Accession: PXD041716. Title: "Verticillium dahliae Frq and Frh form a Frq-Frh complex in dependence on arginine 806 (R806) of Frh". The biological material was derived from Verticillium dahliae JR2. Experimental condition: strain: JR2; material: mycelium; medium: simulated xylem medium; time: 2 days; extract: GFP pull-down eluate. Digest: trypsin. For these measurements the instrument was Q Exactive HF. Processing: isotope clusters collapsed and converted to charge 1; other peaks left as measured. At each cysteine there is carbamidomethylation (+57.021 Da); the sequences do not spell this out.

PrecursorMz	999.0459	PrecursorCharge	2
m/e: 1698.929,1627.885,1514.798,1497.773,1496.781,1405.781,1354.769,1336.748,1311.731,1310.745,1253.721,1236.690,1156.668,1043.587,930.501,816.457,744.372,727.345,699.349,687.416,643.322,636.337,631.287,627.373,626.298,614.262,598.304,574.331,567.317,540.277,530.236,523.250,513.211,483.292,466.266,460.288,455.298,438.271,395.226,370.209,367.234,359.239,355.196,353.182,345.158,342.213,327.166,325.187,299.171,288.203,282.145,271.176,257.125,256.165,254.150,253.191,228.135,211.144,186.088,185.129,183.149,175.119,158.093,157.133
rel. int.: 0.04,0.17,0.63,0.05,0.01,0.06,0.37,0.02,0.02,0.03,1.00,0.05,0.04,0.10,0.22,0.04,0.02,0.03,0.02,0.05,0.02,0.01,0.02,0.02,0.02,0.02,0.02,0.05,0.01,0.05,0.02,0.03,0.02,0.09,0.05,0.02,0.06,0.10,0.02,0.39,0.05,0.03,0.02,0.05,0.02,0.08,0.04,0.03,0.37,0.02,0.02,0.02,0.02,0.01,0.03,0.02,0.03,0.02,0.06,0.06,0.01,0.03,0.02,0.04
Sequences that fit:
#1 ALNALCTPLINELNTALR (high)
PTMs: only the fixed ones
Chemical formula: C86H149N25O27S
Precursor mass error: -0.1 ppm
Matched peaks: 175.119: y1, 288.203: y2, 359.239: y3, 460.288: y4, 574.331: y5, 687.416: y6, 816.457: y7, 930.501: y8, 1043.587: y9, 1156.668: y10, 1253.721: y11, 1354.769: y12, 1514.798: y13, 1627.885: y14, 1698.929: y15, 185.129: b2, 299.171: b3, 370.209: b4, 483.292: b5, 643.322: b6, 744.372: b7, 158.093: y1-NH3, 342.213: y3-NH3, 1236.690: y11-NH3, 1336.748: y12-H2O, 1496.781: y13-H2O, 1497.773: y13-NH3, 282.145: b3-NH3, 353.182: b4-NH3, 466.266: b5-NH3, 626.298: b6-NH3, 727.345: b7-NH3, 157.133: a2, 271.176: a3, 455.298: a5, 183.149: int PL-CO, 186.088: int NA, 211.144: int PL, 228.135: int LN, 345.158: int ALC, 438.271: int PLIN, 567.317: int PLINE